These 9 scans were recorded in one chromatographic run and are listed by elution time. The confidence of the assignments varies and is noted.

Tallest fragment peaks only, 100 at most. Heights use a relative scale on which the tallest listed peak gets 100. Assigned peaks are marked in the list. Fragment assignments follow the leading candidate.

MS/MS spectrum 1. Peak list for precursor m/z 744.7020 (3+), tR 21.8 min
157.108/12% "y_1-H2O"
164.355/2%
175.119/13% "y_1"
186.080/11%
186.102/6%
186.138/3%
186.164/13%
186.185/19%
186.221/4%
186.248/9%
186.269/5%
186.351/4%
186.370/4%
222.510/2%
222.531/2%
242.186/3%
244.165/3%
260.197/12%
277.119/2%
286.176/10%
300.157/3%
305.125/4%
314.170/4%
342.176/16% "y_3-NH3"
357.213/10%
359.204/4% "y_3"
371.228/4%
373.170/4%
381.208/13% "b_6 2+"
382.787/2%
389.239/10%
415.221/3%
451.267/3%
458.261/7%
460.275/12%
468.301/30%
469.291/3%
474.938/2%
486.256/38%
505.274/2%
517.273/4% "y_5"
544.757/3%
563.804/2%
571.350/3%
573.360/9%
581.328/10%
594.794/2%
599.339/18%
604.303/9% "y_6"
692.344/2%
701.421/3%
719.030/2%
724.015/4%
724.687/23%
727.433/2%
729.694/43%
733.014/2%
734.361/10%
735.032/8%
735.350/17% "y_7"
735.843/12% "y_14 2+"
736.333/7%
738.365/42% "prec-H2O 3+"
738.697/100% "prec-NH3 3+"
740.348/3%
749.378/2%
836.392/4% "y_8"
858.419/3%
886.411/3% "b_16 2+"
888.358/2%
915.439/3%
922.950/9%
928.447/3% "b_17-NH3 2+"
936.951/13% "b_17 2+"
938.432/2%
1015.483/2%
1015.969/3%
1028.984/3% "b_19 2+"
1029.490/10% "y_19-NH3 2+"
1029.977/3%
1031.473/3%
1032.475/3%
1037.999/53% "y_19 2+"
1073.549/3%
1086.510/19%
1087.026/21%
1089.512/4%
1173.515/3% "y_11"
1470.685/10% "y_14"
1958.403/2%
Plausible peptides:
  RPYSTRPTVSSYTMSGTPSR isolated at M+1	near certain, 99%
Cleavages seen: 10 of 19
Protein match: Uncharacterized protein (PSYICH_LOCUS8518, A0A9P0GG61)

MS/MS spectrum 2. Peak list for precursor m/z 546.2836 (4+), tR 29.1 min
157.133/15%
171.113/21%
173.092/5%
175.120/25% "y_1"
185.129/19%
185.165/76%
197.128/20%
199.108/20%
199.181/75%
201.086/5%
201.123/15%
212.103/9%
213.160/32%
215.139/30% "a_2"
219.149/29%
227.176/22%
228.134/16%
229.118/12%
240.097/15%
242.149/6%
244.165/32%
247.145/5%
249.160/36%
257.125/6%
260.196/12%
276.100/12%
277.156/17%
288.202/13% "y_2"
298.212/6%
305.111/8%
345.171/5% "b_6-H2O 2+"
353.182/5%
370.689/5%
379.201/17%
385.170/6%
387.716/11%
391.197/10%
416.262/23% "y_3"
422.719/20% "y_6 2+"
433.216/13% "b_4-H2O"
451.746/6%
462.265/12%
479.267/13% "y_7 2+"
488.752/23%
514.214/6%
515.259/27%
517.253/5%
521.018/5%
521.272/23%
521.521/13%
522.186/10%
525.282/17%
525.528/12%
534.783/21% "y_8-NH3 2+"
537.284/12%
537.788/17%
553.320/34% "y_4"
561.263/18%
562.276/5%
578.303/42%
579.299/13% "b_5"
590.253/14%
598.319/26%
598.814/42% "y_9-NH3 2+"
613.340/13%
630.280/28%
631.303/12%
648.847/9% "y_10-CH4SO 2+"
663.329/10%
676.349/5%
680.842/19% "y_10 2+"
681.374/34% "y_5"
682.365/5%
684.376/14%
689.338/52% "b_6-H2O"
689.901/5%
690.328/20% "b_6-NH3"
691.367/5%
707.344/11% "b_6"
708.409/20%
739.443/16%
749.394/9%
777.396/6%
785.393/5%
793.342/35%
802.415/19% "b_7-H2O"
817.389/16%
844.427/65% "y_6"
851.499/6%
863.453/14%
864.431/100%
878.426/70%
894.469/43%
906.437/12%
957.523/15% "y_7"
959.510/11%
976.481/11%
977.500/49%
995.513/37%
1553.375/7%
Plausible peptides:
  ELAHQQIM(ox)QQIYQHQLR isolated at M+2	near certain, 99%
Cleavages seen: 10 of 16
Protein match: Uncharacterized protein (PSYICH_LOCUS1702, A0A9P0CBI3)

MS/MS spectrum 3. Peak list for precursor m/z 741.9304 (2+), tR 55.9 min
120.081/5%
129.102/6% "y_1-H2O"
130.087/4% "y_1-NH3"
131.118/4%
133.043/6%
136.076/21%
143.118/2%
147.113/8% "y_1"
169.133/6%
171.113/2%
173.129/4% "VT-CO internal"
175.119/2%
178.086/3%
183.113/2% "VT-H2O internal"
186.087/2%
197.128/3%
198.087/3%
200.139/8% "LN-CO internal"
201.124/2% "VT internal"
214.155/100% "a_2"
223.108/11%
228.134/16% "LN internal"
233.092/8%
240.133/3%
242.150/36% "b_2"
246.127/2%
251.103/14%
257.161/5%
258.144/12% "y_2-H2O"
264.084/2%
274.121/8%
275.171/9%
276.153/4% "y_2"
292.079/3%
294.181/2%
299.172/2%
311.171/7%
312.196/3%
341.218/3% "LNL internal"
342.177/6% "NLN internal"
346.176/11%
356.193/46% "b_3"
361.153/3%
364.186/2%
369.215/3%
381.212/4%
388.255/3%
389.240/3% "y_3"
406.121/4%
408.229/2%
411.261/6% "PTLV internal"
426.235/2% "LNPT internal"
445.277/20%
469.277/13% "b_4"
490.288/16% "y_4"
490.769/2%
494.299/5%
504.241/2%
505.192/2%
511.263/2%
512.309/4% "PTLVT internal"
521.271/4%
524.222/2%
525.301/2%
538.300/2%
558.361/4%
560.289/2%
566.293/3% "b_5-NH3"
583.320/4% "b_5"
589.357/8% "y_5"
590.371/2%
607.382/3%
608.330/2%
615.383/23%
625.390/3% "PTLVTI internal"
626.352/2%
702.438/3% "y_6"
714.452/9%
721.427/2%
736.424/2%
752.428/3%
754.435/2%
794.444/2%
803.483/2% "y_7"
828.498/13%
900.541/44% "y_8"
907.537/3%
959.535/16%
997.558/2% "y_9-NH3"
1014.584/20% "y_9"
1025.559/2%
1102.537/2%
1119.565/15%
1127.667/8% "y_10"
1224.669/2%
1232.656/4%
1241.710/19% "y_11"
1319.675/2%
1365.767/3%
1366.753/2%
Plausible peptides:
  (cam)-ALNLNPTLVTIEK	likely, 70%

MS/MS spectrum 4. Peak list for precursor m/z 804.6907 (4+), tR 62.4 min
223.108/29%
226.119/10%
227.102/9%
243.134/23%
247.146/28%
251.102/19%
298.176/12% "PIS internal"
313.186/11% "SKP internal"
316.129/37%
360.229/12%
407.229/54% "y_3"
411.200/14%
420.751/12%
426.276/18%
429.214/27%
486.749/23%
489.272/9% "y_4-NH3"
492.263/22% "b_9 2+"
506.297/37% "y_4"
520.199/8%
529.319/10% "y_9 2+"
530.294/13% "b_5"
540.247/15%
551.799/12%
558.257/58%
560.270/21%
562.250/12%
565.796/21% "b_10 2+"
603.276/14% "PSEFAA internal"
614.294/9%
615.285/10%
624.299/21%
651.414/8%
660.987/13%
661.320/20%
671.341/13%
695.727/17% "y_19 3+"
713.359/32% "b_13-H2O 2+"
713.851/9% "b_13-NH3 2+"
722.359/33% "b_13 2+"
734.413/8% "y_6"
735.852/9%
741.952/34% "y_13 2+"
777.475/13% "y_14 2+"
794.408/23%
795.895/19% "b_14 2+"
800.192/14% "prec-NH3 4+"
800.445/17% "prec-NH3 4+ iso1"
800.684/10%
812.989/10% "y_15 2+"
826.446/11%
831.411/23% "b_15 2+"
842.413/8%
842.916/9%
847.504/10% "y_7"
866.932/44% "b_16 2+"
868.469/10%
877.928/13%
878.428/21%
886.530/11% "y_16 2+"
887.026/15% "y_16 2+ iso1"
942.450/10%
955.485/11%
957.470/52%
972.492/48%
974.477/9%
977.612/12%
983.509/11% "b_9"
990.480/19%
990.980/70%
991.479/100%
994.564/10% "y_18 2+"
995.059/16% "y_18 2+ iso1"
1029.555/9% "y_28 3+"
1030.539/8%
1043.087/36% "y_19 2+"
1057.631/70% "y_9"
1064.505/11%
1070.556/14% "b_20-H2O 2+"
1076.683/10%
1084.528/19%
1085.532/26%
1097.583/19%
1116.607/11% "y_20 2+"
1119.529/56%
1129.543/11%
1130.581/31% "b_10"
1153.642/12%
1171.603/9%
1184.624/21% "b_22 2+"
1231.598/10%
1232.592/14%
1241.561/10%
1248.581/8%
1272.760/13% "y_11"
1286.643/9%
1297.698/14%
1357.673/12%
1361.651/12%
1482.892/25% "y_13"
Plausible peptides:
  KGESKPQIDFPSEFAAPISKPIILDVPYK isolated at M+1	near certain, 99%
Cleavages seen: 15 of 28
Protein match: non-specific serine/threonine protein kinase (PSYICH_LOCUS4557, A0A9P0CR31)

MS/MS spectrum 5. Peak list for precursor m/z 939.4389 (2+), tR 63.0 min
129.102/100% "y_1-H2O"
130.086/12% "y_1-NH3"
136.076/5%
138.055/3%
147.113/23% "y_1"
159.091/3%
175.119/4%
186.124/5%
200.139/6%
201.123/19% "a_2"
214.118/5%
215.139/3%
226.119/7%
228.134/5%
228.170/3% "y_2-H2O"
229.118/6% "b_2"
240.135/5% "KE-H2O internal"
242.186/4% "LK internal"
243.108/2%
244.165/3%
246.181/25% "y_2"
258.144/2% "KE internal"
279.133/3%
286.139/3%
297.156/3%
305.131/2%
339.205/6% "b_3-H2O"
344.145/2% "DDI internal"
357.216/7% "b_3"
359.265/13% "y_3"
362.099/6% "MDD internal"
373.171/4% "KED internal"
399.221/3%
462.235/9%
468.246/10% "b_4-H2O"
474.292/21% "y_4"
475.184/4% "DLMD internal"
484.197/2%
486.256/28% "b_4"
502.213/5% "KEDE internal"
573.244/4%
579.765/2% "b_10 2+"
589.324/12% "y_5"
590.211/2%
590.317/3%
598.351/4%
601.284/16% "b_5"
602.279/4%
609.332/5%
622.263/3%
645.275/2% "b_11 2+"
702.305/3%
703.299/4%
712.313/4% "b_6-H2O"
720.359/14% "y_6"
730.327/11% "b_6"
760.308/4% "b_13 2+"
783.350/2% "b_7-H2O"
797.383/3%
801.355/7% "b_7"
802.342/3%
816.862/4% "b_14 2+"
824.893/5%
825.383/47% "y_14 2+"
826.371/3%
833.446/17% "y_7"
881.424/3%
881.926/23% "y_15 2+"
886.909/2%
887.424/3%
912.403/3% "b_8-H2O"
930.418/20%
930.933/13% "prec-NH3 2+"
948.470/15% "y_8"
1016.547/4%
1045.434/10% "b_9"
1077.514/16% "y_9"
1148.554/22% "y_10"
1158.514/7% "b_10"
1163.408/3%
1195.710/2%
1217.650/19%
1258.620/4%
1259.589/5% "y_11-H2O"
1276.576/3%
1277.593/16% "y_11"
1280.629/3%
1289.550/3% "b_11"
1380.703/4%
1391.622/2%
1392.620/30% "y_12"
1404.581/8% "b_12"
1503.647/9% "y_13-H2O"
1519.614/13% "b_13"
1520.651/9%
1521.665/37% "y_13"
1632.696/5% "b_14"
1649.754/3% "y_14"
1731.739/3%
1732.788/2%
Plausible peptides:
  DLKEDEAQ(deam)DLMDDIVK	near certain, 99%
Mass error: +1.1 ppm
Cleavages seen: 15 of 15
Protein match: Uncharacterized protein (PSYICH_LOCUS2143, A0A9P0CI49)

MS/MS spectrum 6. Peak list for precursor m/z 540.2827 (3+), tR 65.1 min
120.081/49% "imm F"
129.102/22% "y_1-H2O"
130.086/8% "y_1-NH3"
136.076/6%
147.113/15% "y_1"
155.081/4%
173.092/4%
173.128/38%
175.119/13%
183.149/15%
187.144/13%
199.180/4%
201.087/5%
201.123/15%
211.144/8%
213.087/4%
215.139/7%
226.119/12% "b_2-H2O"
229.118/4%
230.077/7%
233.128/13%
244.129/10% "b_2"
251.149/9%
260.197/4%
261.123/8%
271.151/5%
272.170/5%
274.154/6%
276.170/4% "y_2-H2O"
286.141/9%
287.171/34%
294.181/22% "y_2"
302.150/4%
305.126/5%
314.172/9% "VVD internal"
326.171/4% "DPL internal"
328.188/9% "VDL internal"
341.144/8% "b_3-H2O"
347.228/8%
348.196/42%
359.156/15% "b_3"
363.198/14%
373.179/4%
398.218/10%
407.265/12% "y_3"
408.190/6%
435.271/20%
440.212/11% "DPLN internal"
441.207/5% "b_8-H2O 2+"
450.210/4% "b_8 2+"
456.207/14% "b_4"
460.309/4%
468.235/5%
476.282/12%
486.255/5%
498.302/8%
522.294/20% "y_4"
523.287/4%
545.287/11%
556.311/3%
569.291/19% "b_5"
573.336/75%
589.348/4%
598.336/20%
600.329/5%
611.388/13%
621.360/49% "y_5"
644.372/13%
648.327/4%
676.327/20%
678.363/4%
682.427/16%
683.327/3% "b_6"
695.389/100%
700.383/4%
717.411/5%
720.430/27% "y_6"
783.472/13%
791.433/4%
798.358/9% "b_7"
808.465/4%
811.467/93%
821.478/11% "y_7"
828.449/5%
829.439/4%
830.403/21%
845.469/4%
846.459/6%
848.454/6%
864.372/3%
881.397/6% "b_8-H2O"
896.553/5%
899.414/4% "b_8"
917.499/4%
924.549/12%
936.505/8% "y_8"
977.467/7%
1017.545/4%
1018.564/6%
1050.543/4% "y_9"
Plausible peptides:
  N(deam)KDPLNDTVVDLFK	near certain, 99%
Mass error: +0.8 ppm
Cleavages seen: 12 of 13
Protein match: Myosin heavy chain, muscle (PSYICH_LOCUS1747, A0A9P0CBR1)

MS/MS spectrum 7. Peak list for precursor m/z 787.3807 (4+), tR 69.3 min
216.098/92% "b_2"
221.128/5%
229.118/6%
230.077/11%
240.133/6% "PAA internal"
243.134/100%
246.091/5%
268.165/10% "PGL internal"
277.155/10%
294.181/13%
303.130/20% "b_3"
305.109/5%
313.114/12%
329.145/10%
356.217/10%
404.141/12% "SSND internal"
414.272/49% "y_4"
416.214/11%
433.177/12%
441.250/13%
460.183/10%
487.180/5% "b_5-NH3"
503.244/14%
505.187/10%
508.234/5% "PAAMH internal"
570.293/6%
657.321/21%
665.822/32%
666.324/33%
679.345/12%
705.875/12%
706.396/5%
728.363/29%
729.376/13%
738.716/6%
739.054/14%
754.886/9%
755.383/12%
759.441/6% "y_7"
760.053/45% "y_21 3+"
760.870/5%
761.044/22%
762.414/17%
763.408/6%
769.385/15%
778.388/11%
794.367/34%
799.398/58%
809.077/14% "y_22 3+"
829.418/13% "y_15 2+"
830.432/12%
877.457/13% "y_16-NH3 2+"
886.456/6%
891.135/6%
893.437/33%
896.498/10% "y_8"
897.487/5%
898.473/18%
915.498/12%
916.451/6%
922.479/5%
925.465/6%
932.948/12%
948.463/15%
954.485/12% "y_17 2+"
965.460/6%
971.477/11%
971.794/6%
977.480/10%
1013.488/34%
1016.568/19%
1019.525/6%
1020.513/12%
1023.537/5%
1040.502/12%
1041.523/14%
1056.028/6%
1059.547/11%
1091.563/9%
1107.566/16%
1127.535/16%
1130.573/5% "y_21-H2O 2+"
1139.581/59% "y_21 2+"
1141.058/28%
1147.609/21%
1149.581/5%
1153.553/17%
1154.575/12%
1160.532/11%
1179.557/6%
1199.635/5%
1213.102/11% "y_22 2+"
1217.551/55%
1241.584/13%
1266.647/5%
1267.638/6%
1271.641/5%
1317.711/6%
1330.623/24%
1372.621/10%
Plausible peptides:
  SQSSNDTFPAAMHIATAM(ox)EIEHTLMPGLK isolated at M+2	toss-up, 60%
  SQSSN(deam)DTFPAAMHIATAM(ox)EIEHTLMPGLK isolated at M+1	long shot, 15%
  SQSSNDTFPAAMHIATAMEIEHTLM(ox)PGLK isolated at M+2	long shot, 10%
Protein match: fumarate hydratase (PSYICH_LOCUS5614, A0A9P0GC51)

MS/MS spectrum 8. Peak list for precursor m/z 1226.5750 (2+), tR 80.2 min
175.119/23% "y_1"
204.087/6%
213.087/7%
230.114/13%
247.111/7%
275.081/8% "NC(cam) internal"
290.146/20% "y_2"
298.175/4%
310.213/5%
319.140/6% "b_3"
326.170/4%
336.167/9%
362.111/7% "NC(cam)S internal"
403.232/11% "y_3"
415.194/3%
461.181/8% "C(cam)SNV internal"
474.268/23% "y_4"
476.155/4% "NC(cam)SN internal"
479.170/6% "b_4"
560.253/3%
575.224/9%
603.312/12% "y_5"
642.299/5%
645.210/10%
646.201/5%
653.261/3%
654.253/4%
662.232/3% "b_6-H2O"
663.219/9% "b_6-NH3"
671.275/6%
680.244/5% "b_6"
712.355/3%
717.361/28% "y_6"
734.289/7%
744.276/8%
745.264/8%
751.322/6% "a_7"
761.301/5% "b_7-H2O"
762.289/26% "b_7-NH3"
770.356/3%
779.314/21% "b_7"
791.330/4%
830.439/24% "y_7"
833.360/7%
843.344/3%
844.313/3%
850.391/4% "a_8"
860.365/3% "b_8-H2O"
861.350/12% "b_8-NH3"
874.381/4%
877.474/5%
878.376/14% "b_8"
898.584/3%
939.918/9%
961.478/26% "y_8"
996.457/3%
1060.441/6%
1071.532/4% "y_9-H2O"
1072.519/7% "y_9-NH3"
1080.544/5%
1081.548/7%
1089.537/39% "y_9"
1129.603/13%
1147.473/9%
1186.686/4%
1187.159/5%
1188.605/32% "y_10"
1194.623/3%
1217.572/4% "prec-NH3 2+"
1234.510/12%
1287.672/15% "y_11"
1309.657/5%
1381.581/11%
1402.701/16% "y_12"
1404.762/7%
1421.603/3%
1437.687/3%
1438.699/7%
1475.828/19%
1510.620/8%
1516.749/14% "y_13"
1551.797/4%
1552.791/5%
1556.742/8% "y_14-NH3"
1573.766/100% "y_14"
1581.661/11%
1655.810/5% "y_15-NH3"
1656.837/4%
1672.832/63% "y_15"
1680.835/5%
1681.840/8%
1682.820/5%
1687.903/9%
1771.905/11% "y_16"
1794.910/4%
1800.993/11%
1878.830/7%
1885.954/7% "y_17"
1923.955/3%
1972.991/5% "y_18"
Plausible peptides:
  GFNC(cam)SNVVGNDVVQMLNEAIDR isolated at M+1	near certain, 99%
Cleavages seen: 19 of 21
Protein match: Phosphotransferase (PSYICH_LOCUS10601, A0A9P0GGU0)

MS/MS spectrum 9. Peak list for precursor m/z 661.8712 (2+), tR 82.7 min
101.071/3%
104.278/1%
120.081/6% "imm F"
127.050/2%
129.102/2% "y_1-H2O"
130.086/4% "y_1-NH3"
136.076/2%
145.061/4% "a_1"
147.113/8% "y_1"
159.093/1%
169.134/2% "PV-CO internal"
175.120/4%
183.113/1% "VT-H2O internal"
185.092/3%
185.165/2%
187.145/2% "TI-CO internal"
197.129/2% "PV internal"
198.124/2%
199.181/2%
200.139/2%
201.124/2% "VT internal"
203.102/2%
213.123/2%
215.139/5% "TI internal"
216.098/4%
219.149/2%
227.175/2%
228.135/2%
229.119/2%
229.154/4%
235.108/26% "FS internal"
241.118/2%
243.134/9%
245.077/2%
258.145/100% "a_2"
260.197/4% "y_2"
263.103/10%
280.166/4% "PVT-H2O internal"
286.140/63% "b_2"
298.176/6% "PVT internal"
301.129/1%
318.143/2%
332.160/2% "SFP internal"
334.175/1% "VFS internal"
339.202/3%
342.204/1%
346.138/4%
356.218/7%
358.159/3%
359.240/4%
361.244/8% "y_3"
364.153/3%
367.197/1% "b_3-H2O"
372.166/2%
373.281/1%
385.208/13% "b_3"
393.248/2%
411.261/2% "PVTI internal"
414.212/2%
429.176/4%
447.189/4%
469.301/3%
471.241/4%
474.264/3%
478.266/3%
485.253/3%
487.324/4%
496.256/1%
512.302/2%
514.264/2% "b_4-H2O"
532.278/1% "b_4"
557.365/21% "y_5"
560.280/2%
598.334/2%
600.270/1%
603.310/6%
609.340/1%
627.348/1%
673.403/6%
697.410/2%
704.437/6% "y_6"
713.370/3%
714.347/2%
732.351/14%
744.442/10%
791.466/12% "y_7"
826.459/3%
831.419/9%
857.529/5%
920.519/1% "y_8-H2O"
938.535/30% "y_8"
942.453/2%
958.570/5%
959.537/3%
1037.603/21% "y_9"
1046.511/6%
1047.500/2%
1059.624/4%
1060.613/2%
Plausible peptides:
  (cam)-DLVFSFPVTIK	toss-up, 55%
  D(cam)LVFSFPVTIK	long shot, 10%
Localization is not certain.

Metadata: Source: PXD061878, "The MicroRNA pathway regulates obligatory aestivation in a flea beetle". The sample analysed here came from Psylliodes chrysocephalus. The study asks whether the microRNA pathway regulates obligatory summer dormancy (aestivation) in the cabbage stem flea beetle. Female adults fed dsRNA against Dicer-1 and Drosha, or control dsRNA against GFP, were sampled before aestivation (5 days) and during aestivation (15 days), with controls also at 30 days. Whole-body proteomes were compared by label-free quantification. Conditions of this sample: material: whole body, adult females (pool of 4). Digested with trypsin. Mass spectrometer Q Exactive, fragmentation HCD.